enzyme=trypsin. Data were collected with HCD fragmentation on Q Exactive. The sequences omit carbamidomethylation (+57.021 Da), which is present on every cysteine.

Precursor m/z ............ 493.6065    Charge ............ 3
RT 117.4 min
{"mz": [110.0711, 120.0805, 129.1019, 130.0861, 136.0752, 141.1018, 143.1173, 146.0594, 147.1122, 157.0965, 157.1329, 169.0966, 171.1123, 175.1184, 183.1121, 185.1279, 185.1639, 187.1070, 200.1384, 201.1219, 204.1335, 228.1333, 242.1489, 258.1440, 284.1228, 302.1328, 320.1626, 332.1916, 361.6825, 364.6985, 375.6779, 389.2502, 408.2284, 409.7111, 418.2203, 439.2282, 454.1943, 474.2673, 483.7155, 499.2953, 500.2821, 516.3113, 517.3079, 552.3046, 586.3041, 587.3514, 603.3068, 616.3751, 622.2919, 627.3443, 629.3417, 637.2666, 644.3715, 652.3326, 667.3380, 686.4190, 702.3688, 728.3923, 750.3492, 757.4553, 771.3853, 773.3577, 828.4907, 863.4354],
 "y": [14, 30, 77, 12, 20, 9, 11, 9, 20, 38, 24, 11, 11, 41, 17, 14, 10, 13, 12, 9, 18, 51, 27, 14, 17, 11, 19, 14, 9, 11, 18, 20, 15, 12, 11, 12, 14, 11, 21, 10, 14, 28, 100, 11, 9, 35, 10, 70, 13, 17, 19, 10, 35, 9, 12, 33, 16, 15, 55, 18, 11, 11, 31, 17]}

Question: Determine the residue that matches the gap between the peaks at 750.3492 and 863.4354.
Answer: The spacing of 113.0862 matches leucine or isoleucine (L/I), whose residue mass is 113.0841.

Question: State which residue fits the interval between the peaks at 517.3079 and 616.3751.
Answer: For a gap of 99.0672, the match is valine (V), with residue mass 99.0684.

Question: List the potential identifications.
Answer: IADHANQLVQTIR
Match probability: 99%

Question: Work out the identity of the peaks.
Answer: 175.1184 -> y1 +R, 389.2502 -> y3 +TI, 517.3079 -> y4 +Q, 616.3751 -> y5 +V, 185.1279 -> b2 +IA, 622.2919 -> b6, 750.3492 -> b7 +Q, 375.6779 -> b7++, 863.4354 -> b8 +L, 499.2953 -> y4-H2O, 500.2821 -> y4-NH3, 157.1329 -> a2, 110.0711 -> immonium H

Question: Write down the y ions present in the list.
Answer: y1, y3, y4 and y5.